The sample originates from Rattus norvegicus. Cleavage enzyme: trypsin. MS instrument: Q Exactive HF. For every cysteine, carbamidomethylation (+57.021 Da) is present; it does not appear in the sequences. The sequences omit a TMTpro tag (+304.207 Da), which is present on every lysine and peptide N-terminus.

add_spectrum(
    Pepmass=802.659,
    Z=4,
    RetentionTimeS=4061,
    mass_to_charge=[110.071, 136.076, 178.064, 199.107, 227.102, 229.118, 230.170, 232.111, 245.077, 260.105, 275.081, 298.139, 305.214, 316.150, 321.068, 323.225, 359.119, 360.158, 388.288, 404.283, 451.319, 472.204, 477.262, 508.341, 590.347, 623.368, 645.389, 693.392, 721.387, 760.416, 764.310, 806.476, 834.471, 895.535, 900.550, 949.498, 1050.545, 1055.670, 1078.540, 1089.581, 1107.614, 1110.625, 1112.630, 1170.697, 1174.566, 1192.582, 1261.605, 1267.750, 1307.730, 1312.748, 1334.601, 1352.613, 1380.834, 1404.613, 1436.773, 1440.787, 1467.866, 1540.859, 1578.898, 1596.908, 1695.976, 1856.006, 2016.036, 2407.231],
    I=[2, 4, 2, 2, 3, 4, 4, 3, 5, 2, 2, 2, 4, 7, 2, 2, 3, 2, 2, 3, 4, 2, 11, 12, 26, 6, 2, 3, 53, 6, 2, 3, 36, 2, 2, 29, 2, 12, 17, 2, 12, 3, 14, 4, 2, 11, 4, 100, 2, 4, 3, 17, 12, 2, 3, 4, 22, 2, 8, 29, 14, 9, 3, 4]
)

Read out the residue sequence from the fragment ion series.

At charge 4+, a precursor m/z of 802.659 gives a neutral mass of 3206.607 Da.

y series, C-terminal end first, starting from the mass of water plus a proton (19.018):
y1 451.319: +432.301 = K(+304.21)
y2 508.341: +57.022 = G
y3 623.368: +115.027 = D
y4 1055.670: +432.302 = K(+304.21)
y5 1170.697: +115.027 = D
y6 1267.750: +97.053 = P
y7 1380.834: +113.084 = L/I
y8 1467.866: +87.032 = S
y9 1596.908: +129.042 = E
y10 1695.976: +99.068 = V
y11 1856.006: +160.030 = C(+57.02)
y12 2016.036: +160.030 = C(+57.02)
Gap from the last y ion to MH+: 1191.58 = a stretch of undetermined residues

The b ions, taken from the N-terminus, build up from a proton (1.007):
b2 477.262: +476.255 = a gap that could be D + G, after taking off the terminal +304.21
b3 590.347: +113.085 = L/I
b4 721.387: +131.040 = M
b5 834.471: +113.084 = L/I
b6 949.498: +115.027 = D
b7 1078.540: +129.042 = E
b8 1192.582: +114.042 = N
b9 1352.613: +160.031 = C(+57.02)

Sequence with mass gaps: <gap 476.255>LMLDENCCVESLPDKDGK. Leu and Ile weigh the same, so both are written L.

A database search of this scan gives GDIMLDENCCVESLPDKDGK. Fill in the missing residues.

Gap 476.255 -> (+304.21)-GD (476.256)
Its calculated mass is 3206.608 Da, and the precursor gives 3206.607.

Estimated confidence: 99%
Fragment ions: 1267.750 (y6), 721.387 (b4), 834.471 (b5), 949.498 (b6), 1596.908 (y9), 590.347 (b3), 1467.866 (y8), 1078.540 (b7), 1352.613 (b9), 1695.976 (y10), 508.341 (y2), 1055.670 (y4), 1380.834 (y7), 1192.582 (b8), 477.262 (b2), 1856.006 (y11), 1578.898 (y9-H2O), 316.150 (internal-VES), 760.416 (internal-PDKD), 623.368 (y3), 245.077 (internal-DE), 229.118 (internal-DI), 1170.697 (y5), 451.319 (y1), 305.214 (cleaved tag), 2016.036 (y12), 693.392 (a4), 359.119 (internal-DEN), 232.111 (internal-CV-CO), 1334.601 (b9-H2O), 806.476 (a5), 275.081 (internal-NC), 1174.566 (b8-H2O), 472.204 (internal-LDEN), 645.389 (internal-PDK), 360.158 (internal-DIM), 298.139 (internal-VES-H2O), 1050.545 (a7), 260.105 (internal-CV), 321.068 (internal-CC)